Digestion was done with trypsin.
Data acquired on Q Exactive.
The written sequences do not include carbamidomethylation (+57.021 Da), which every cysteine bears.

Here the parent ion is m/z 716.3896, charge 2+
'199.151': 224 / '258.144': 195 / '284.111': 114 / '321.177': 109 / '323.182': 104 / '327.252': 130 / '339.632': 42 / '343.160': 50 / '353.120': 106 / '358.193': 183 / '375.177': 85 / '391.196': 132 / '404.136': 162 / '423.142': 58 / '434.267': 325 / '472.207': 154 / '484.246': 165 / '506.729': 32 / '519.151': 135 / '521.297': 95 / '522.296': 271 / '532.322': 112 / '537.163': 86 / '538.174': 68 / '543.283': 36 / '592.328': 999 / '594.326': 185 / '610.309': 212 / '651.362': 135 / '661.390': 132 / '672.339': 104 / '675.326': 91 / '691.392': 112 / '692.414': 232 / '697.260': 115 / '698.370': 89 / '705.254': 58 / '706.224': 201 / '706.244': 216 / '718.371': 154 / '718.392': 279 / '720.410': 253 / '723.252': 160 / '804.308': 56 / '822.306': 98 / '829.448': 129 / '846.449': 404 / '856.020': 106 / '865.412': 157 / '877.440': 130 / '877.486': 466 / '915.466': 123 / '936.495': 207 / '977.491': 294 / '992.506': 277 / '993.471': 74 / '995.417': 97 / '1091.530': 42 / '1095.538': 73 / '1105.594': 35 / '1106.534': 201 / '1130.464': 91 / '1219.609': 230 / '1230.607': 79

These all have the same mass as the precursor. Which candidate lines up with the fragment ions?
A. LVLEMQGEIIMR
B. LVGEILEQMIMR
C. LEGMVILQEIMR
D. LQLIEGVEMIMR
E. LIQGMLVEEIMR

Option A: LVLEMQGEIIMR. b and y ions with a match: 7 for A, 2 for B, 0 for C, 0 for D and 0 for E.

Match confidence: secure
Fragment ions: 532.32: y4 | 610.31: y10^2 | 718.39: y6 | 846.45: y7 | 977.49: y8 | 1106.53: y9 | 1219.61: y10